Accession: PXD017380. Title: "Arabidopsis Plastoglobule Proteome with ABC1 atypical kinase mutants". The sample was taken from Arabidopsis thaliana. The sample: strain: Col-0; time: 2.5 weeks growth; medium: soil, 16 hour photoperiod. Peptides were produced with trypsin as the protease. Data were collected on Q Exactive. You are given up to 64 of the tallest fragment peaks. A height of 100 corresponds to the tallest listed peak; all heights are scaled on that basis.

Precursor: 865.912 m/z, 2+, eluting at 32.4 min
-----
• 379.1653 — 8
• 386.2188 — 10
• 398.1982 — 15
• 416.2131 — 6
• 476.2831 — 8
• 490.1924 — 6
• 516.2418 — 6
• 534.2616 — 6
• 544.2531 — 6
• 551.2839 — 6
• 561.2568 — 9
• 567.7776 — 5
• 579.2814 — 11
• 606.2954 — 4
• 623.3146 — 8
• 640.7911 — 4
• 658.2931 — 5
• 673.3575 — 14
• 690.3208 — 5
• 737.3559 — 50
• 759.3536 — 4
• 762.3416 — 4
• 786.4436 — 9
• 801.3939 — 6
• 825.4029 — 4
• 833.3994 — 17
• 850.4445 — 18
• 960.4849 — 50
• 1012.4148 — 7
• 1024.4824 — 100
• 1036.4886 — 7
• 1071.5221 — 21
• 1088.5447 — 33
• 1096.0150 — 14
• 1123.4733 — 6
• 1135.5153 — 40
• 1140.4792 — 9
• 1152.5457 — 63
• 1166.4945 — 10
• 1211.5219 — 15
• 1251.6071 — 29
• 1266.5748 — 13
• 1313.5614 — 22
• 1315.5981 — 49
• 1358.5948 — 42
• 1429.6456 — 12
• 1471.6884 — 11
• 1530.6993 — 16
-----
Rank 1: SLTNYQC(pam)INM(ox)DTLK, high
Molecular formula: C72H119N19O26S2
Backbone bonds with an ion: 8 of 13
Ion assignments: y5 623.31; y6 +N 737.36; y7 +I 850.44; y8 +C(pam) 1024.48; y9 +Q 1152.55; y10 +Y 1315.60; y10++ 658.29; y11 +N 1429.65; y12 +T 1530.70; b4 416.21; b5 +Y 579.28; y6-CH4SO 673.36; y7-CH4SO 786.44; y7-NH3 833.40; y8-CH4SO 960.48; y9-CH4SO 1088.54; y9-NH3 1135.52; y9-H2O++ 567.78; y10-CH4SO 1251.61; b4-H2O 398.20; b5-H2O 561.26; b6-NH3 690.32; a5 551.28; TNY internal 379.17